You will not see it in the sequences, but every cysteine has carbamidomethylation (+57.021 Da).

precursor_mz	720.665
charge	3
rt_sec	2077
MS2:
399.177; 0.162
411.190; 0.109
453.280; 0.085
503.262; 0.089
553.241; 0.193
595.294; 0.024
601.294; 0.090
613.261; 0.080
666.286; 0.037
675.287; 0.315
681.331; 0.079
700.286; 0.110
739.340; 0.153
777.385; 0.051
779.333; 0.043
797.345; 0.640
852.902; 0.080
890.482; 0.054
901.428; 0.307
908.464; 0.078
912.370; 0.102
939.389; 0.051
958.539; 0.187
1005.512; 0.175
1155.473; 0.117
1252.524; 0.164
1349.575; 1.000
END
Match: GDWPNIKPPGWDPSSDTGPH, 0.99
Modified residues: none
Molecular formula: C97H134N26O31
Calculated monoisotopic mass: 2158.9708 Da
Bonds covered: 10 of 19
Precursor neutral mass: 2158.973 Da
Peptide ends: one end was not made by the enzyme
What each peak is:
y8++ 399.177
int(PNIK) 453.280
b9++ 503.262
int(PPGWD) 553.241
y6 613.261
b6-NH3 666.286
y13++ 675.287
y7 700.286
y14++ 739.340
y8-H2O 779.333
y8 797.345
y16++ 852.902
y17++ 901.428
b8 908.464
y9 912.370
b9 1005.512
y11 1155.473
y12 1252.524
y13 1349.575

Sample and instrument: Material from Arabidopsis thaliana was analysed. Sample details: material: rosette leaf, StrepTactin affinity eluate. Protease: trypsin. Instrument = Q Exactive.